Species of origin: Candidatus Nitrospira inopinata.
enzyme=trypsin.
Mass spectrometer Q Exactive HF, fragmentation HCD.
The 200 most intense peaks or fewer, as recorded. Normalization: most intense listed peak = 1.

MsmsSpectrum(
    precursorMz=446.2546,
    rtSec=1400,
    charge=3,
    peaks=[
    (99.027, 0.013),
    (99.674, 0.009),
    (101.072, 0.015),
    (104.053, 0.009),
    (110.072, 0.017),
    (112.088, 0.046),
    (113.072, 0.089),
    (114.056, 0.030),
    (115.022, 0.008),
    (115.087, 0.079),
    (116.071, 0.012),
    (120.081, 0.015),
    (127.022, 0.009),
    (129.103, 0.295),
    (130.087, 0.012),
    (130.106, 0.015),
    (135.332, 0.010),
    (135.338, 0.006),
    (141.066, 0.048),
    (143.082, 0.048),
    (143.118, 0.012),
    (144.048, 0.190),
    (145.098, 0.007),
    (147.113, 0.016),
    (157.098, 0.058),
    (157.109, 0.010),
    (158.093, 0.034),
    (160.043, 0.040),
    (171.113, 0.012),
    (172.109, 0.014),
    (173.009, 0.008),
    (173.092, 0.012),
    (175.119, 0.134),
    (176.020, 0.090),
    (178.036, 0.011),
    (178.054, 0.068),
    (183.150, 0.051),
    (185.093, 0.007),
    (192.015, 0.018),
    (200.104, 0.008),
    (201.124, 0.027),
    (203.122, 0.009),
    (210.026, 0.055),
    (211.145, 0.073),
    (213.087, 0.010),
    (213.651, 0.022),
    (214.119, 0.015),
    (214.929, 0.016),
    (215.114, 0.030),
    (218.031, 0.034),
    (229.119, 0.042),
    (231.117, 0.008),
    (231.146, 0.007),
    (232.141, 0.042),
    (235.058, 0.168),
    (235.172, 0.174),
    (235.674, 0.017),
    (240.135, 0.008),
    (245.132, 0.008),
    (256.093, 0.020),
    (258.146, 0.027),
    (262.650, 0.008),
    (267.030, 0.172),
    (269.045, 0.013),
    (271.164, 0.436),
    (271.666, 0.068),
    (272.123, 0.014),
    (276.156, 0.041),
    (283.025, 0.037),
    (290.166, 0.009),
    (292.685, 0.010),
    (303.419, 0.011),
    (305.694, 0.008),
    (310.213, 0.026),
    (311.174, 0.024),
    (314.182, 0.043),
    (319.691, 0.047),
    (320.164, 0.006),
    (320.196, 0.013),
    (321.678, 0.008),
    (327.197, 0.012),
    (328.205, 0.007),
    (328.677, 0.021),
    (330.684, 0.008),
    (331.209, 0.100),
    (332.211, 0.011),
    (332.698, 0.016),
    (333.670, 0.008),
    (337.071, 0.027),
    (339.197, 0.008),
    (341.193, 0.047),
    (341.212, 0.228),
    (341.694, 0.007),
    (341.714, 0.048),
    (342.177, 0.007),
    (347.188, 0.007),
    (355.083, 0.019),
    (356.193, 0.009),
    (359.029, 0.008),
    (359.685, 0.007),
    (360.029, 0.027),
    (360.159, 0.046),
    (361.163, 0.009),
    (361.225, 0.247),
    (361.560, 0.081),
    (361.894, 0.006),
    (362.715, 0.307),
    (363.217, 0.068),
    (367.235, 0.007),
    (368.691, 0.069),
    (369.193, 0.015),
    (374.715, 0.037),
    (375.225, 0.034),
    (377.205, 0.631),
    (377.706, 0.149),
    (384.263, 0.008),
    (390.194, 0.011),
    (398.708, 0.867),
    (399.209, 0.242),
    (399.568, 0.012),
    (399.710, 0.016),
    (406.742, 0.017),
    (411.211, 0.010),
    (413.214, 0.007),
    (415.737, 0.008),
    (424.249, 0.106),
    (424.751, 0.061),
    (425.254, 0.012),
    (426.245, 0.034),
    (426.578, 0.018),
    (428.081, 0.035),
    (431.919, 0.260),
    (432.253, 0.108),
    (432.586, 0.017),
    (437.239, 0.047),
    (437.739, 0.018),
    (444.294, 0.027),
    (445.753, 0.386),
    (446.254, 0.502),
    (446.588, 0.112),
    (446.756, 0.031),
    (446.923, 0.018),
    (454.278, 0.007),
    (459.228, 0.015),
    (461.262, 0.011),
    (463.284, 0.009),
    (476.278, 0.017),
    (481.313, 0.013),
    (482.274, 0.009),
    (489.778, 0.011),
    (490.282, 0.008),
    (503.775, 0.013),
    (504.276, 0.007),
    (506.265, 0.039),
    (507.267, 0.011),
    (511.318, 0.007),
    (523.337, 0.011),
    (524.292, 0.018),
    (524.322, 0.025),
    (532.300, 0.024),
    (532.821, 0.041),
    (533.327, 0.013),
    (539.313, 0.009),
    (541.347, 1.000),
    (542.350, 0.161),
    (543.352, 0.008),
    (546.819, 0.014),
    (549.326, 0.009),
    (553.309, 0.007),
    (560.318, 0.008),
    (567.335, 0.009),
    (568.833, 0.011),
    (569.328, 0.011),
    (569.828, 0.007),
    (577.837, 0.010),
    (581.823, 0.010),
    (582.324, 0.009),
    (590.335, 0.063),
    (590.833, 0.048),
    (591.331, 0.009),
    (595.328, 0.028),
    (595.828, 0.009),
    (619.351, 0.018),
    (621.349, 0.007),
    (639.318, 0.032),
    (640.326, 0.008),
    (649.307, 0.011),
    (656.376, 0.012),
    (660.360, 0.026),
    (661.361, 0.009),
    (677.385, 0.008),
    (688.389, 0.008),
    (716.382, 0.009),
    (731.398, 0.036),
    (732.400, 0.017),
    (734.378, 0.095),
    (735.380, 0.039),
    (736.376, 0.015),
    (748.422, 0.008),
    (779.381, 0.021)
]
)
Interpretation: (+43.01)-PDLRRDPIVGR
Match confidence: probable, 90%
Runners-up: n/a
Mods: carbamylation on the N-terminus; Calculated mass: 1335.7371 Da; Bonds covered: 9 of 10; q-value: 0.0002; Organism: Candidatus Nitrospira; Measured neutral mass: 1335.742 Da
Labelled peaks:
ion	m/z
y1	175.119
y2	232.141
y3	331.209
y4	444.294
y5	541.347
y6	656.376
y7^2+	406.742
y9^3+	361.225
y10^3+	399.568
b1	141.066
b2	256.093
b5^2+	341.193
b6^2+	398.708
b8^2+	503.775
b9^2+	553.309
b10^2+	581.823
y1-H2O	157.109
y1-NH3	158.093
y2-NH3	215.114
y3-NH3	314.182
y5-NH3	524.322
y8-NH3^2+	476.278
y9-NH3^2+	532.821
y10-NH3^2+	590.335
b6-NH3	779.381
b6-NH3^2+	390.194
a1	113.072
precursor^3+	446.254
PIV internal	310.213
PIVG internal	367.235
RDPI internal	482.274
Imm-R-NH3	112.088
y3 isotope	332.211
b5^2+ isotope	341.694
y9^3+ isotope	361.560
y9^3+ 2nd isotope	361.894
b6^2+ isotope	399.209
b6^2+ 2nd isotope	399.710
precursor^3+ isotope	446.588
precursor^3+ 2nd isotope	446.923
b8^2+ isotope	504.276
y9-NH3^2+ isotope	533.327
y5 isotope	542.350
y5 2nd isotope	543.352
b10^2+ isotope	582.324
y10-NH3^2+ isotope	590.833
y10-NH3^2+ 2nd isotope	591.331